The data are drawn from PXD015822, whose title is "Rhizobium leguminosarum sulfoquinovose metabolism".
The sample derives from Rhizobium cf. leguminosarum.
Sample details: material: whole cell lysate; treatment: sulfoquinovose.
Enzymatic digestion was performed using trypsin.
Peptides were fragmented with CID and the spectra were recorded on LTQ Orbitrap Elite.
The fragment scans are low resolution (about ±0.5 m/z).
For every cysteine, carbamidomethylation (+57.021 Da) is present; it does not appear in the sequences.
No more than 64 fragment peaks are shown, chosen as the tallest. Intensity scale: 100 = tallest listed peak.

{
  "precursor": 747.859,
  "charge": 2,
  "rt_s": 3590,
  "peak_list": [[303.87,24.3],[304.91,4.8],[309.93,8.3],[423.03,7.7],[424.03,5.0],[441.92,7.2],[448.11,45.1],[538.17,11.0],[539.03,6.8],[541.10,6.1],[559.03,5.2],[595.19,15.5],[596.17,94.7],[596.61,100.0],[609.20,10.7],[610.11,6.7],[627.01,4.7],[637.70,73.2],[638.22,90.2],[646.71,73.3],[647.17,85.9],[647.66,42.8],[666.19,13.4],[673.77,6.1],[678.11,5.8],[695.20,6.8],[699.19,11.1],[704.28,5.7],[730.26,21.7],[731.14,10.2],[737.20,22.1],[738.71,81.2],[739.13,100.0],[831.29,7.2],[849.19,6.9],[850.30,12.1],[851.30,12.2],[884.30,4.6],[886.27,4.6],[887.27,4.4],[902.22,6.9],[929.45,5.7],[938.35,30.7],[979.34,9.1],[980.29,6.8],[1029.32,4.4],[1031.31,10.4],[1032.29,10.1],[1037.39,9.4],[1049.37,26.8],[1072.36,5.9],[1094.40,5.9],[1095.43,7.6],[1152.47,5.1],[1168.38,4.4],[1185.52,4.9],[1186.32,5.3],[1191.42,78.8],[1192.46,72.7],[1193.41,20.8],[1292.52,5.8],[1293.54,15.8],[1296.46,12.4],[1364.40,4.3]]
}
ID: MATPDELQADIYK, 0.99
PTMs: none | Formula: C65H103N15O23S | Theoretical neutral mass: 1493.7072 Da | Explained intensity: 42% | Bonds covered: 10 of 12 | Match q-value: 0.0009 | Order not shown by the fragments: M1-A2, Y12-K13
Ions assigned: 596.61: y10^2+, 739.13: parent-18^2+, 647.17: y11^2+, 1191.42: y10, 1192.46: y10 13C, 303.87: b3, 737.20: y6, 730.26: a7, 850.30: y7, 538.17: y4, 609.20: y5, 979.34: y8, 309.93: y2, 423.03: y3, 980.29: y8 13C, 1072.36: b10, 1094.40: y9, 1292.52: y11, 1185.52: b11, 627.01: b6-18, 886.27: b8, 1168.38: b11-17